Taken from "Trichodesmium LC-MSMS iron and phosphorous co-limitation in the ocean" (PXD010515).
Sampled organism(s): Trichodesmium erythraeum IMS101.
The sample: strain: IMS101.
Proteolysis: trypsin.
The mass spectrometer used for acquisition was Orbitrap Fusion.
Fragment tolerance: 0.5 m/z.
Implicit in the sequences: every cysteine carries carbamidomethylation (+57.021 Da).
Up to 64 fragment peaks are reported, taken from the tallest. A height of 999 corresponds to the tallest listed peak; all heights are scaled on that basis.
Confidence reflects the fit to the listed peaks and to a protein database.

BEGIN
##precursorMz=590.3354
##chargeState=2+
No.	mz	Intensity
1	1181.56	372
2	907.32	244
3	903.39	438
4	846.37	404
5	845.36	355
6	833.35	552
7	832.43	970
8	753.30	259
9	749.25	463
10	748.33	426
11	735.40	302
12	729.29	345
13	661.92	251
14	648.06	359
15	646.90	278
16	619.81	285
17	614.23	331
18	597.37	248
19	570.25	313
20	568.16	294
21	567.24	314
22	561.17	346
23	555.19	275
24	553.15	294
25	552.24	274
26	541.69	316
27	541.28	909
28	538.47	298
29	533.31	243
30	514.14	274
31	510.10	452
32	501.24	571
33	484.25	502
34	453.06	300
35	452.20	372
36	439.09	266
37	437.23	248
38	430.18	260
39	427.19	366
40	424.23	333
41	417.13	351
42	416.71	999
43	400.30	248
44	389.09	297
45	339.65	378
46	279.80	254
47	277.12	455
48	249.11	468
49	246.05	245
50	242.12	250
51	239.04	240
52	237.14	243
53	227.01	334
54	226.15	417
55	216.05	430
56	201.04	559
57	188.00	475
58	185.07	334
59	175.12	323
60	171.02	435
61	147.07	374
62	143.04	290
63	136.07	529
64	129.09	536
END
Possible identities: {"LYAPGHGPLVR": "confident"}
Chemical formula: C55H86N16O13 | Calculated mass: 1178.6560 Da | Precursor mass error: +0.2 ppm | Share of listed intensity explained: 31% | Cleavages seen: 7 of 10 | Organism: Trichodesmium erythraeum
Identified fragments: 175.12 y1+, 484.25 y4+, 541.28 y5+, 339.65 y6++, 735.40 y7+, 832.43 y8+, 416.71 y8++, 903.39 y9+, 452.20 y9++, 277.12 b2+, 427.19 b4-H2O+, 249.11 a2+, 136.07 imm(Y), 833.35 y8+ 13C